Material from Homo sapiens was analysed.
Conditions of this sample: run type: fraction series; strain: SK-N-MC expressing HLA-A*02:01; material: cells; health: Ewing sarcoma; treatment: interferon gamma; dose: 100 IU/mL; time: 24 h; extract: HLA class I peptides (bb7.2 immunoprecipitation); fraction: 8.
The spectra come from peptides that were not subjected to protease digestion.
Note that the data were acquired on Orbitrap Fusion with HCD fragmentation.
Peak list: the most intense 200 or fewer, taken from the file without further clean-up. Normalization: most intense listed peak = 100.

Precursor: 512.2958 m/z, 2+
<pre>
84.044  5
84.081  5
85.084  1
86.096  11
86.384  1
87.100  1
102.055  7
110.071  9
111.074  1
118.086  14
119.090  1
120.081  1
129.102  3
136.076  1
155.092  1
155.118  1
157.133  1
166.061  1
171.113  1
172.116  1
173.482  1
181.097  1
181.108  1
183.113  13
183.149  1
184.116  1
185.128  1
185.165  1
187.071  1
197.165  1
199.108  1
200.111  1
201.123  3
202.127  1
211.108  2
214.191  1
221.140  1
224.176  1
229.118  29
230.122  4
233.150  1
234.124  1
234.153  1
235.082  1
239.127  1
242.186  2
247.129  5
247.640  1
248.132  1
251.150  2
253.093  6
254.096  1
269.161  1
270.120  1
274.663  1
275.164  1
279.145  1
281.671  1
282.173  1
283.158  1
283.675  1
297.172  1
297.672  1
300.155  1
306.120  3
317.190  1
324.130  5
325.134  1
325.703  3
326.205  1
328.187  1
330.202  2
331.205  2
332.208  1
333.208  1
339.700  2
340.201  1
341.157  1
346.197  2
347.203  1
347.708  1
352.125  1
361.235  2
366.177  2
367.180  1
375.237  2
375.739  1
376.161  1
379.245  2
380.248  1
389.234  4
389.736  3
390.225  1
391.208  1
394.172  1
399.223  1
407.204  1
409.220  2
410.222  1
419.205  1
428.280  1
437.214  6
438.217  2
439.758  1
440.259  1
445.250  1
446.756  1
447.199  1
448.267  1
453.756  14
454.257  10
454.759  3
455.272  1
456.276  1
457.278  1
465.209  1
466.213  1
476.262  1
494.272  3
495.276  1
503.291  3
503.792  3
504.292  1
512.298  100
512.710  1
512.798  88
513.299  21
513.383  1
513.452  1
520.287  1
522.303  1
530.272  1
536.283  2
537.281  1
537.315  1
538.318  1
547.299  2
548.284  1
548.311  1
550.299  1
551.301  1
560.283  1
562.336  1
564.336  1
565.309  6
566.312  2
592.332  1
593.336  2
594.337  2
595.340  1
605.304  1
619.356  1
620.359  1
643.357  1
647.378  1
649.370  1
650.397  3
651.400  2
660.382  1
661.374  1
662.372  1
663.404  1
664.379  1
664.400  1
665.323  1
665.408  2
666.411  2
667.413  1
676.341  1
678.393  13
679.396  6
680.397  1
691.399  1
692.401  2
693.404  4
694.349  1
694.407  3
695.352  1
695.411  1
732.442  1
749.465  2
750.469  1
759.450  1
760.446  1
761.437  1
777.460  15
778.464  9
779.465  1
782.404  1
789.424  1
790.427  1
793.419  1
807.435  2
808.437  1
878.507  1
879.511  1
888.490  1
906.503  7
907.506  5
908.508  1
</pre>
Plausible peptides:
1. KLHDAIVEV - confident, 99%
PTMs: none | Chemical formula: C46H78N12O14 | Calculated monoisotopic mass: 1022.5760 Da | Error: +1.0 ppm | Cleavages seen: 7 of 8 | Species: Homo sapiens | Measured neutral mass: 1022.577 Da | Order taken from the database: K1-L2
Peak labels: 118.086: y_1, 247.129: y_2, 346.197: y_3, 782.404: y_7, 242.186: b_2, 379.245: b_3, 494.272: b_4, 247.640: b_4(2+), 565.309: b_5, 283.158: b_5(2+), 678.393: b_6, 339.700: b_6(2+), 777.460: b_7, 389.234: b_7(2+), 906.503: b_8, 453.756: b_8(2+), 229.118: y_2-H2O, 328.187: y_3-H2O, 224.176: b_2-H2O, 361.235: b_3-H2O, 476.262: b_4-H2O, 239.127: b_4-NH3(2+), 547.299: b_5-H2O, 548.284: b_5-NH3, 660.382: b_6-H2O, 759.450: b_7-H2O, 888.490: b_8-H2O, 214.191: a_2, 537.315: a_5, 650.397: a_6, 749.465: a_7, 878.507: a_8, 503.291: prec-H2O(2+), 512.298: prec(2+), 157.133: internal-AI-CO, 185.128: internal-AI, 187.071: internal-DA, 251.150: internal-LH, 253.093: internal-HD, 300.155: internal-DAI, 324.130: internal-HDA, 366.177: internal-LHD, 399.223: internal-DAIV, 437.214: internal-LHDA, 84.044: immonium E-H2O, 84.081: immonium K-NH3, 86.096: immonium L/I, 102.055: immonium E, 110.071: immonium H, 85.084: immonium K-NH3 13C, 87.100: immonium L/I 13C, 111.074: immonium H 13C, 119.090: y_1 13C, 230.122: y_2-H2O 13C, 248.132: y_2 13C, 254.096: internal-HD 13C, 325.134: internal-HDA 13C, 340.201: b_6(2+) 13C, 347.203: y_3 13C, 367.180: internal-LHD 13C, 380.248: b_3 13C, 389.736: b_7(2+) 13C, 438.217: internal-LHDA 13C, 454.257: b_8(2+) 13C, 454.759: b_8(2+) 13C2, 495.276: b_4 13C, 503.792: prec-H2O(2+) 13C, 504.292: prec-H2O(2+) 13C2, 512.798: prec(2+) 13C, 513.299: prec(2+) 13C2, 538.318: a_5 13C, 566.312: b_5 13C, 651.400: a_6 13C, 679.396: b_6 13C, 680.397: b_6 13C2, 750.469: a_7 13C, 778.464: b_7 13C, 779.465: b_7 13C2, 879.511: a_8 13C, 907.506: b_8 13C, 908.508: b_8 13C2
Probable second peptide in the scan: RLGQHVPTL [z=2] - 233.150: y_2, 330.202: y_3, 455.272: b_4, 592.332: b_5, 691.399: b_6